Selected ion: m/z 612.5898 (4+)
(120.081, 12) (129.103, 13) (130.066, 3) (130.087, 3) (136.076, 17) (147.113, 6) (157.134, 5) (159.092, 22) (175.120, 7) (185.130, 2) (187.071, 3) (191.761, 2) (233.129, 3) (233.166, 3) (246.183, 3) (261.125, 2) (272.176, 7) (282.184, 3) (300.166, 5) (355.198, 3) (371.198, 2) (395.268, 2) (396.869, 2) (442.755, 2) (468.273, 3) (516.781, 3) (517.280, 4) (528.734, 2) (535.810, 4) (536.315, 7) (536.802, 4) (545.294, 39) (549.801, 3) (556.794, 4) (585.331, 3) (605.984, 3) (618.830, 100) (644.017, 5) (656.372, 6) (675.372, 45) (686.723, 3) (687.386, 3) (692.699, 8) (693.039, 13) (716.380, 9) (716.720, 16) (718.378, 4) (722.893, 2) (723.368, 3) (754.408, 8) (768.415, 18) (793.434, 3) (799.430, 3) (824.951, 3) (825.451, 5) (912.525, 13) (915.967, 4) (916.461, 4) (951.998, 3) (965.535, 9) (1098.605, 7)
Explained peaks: y1 175.120, y6 656.372, y9^2 516.781, y10^2 545.294, y11^2 618.830, y12^2 675.372, y13^2 768.415, y14^2 824.951, y17^2 965.535, y17^3 644.017, y18^3 686.723, b2 261.125, b7 799.430, b8 912.525, b9 1098.605, b9^2 549.801, y3-NH3 300.166, a2 233.129, LA-CO internal 157.134, LA internal 185.130, PLA internal 282.184, PEK internal 355.198, PLAL internal 395.268, imm F 120.081, imm Y 136.076, imm W 159.092, y14^2 M+1 825.451
Peptide candidates: {"YPEKPLALWIFGGYRPELAAR": "99%"}
Monoisotopic mass: 2446.3161 Da
Protein match: Acetyltransferase (SAMN02745219_00380, A0A1M6BBU5)
Location: 427-447

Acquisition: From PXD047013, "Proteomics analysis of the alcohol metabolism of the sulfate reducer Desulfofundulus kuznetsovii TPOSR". Organism of origin: Desulfofundulus sp. TPOSR. Protease: trypsin. Peptides were fragmented with HCD and the spectra were recorded on Orbitrap Exploris 480.